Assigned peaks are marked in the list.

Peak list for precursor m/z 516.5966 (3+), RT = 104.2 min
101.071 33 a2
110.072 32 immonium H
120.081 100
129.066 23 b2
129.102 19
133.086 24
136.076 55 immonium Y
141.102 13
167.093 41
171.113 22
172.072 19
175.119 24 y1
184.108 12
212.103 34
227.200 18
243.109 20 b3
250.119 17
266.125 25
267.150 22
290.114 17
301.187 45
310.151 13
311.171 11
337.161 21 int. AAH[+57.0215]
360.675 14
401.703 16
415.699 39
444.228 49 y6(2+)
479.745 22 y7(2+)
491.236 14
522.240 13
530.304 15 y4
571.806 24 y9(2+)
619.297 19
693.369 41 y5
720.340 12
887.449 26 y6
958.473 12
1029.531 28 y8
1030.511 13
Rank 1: AGNYLAAH[+57.0215]YQNLR 90%
Modifications: carbamidomethylation on H8
Theoretical neutral mass: 1546.7641 Da
Intensity explained: 41%
Backbone bonds with an ion: 9 of 12
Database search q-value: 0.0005
Source protein: Complement C3 (C3, A0A8C0NYP3)
Protein positions: 1222-1234
Organism: Canis lupus
Observed mass: 1546.768 Da
Order not fixed by the main ion series: A1-G2, Q10-L12

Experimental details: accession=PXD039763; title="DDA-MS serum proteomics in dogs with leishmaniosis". Source species: Canis lupus familiaris. Sample details: material: serum; extract: SCX elution 100 mM NH4HCO3. The digestion used trypsin. Instrument | Q Exactive.